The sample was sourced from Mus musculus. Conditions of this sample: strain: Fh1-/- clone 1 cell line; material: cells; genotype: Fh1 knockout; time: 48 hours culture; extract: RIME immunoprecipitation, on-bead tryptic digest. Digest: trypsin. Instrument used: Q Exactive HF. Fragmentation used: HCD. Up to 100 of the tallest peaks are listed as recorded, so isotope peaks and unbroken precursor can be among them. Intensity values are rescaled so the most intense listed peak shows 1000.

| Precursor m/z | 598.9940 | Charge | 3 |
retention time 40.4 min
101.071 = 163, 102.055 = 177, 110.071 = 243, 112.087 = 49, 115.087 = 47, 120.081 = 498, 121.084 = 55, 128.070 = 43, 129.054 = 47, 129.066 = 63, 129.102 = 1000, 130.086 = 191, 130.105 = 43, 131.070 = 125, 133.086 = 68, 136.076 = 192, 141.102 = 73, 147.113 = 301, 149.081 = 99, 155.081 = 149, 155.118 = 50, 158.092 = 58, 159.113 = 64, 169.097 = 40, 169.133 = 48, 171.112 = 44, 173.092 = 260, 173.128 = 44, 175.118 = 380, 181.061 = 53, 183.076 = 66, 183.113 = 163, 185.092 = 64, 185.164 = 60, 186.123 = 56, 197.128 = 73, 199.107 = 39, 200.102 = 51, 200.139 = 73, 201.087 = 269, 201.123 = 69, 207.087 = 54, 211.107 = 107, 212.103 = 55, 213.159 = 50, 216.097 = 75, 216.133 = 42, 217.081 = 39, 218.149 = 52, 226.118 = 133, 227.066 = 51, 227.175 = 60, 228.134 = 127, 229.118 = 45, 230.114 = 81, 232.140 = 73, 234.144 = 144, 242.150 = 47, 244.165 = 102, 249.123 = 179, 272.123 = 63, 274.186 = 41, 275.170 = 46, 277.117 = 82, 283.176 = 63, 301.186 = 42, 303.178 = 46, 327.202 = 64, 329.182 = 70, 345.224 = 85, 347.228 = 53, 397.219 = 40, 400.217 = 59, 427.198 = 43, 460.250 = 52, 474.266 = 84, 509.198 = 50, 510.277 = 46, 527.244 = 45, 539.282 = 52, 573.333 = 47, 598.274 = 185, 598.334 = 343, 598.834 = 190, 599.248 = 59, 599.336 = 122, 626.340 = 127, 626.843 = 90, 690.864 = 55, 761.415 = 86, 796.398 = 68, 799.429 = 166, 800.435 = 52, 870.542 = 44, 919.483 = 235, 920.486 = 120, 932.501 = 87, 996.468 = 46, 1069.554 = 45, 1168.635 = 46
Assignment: LNTQVAVHSEQIQISK
Match probability: 99%
Alternative assignments: none
Elemental formula: C77H131N23O26; Theoretical neutral mass: 1793.9636 Da; Cleavages seen: 8 of 15; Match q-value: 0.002; Protein match: Keratin, type I cytoskeletal 19 (Krt19, P19001); Organism: Mus musculus; Termini: one end was not made by the enzyme
Peak labels:
mz,ion
101.071,Imm-Q
102.055,Imm-E
110.071,Imm-H
129.102,y1-H2O
130.086,y1-NH3
130.105,y1-H2O isotope
147.113,y1
200.139,a2
211.107,b2-NH3
216.133,y2-H2O
228.134,b2
234.144,y2
301.186,a3
329.182,b3
347.228,y3
539.282,b5-NH3
932.501,y8
1069.554,y9
1168.635,y10